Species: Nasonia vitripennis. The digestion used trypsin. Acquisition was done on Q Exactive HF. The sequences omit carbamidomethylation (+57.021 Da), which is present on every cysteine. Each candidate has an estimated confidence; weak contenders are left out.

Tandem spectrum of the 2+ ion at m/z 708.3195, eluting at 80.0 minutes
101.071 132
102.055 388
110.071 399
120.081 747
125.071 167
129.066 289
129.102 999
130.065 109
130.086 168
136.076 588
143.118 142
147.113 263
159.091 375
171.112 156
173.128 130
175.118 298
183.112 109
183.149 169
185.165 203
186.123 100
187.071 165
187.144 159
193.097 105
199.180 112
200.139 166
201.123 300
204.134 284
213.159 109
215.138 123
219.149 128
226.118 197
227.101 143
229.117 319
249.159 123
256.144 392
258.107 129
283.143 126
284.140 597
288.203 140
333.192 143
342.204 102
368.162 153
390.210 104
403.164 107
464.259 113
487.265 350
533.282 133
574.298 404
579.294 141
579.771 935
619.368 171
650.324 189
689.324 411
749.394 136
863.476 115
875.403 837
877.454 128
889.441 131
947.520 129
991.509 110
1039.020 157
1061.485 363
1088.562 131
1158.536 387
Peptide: AGEPWWDSPWGK
Estimated probability: 99%
Modifications: none
Formula: C68H86N16O18
Mass error: -4.3 ppm
Intensity explained: 44%
Backbone bonds with an ion: 10 of 11
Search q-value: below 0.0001
Protein match: Cysteine--tRNA ligase, cytoplasmic (100117013, A0A7M7G7S0)
Taxon: Nasonia vitripennis
Precursor neutral mass: 1414.624 Da
Stretches of unproven order: A1-G2
Fragment annotation:
101.071 132 a2
102.055 388 immonium E
110.071 399 unknown
120.081 747 unknown
125.071 167 unknown
129.066 289 b2
129.102 999 y1-H2O
130.065 109 unknown
130.086 168 y1-NH3
136.076 588 unknown
143.118 142 unknown
147.113 263 y1
159.091 375 immonium W
171.112 156 unknown
173.128 130 unknown
175.118 298 unknown
183.112 109 unknown
183.149 169 unknown
185.165 203 unknown
186.123 100 y2-H2O
187.071 165 unknown
187.144 159 unknown
193.097 105 unknown
199.180 112 unknown
200.139 166 unknown
201.123 300 unknown
204.134 284 y2
213.159 109 unknown
215.138 123 unknown
219.149 128 unknown
226.118 197 unknown
227.101 143 unknown
229.117 319 unknown
249.159 123 unknown
256.144 392 unknown
258.107 129 b3
283.143 126 unknown
284.140 597 unknown
288.203 140 unknown
333.192 143 unknown
342.204 102 unknown
368.162 153 unknown
390.210 104 y3
403.164 107 unknown
464.259 113 unknown
487.265 350 y4
533.282 133 unknown
574.298 404 y5
579.294 141 unknown
579.771 935 y9++
619.368 171 unknown
650.324 189 unknown
689.324 411 y6
749.394 136 unknown
863.476 115 unknown
875.403 837 y7
877.454 128 unknown
889.441 131 unknown
947.520 129 unknown
991.509 110 unknown
1039.020 157 unknown
1061.485 363 y8
1088.562 131 unknown
1158.536 387 y9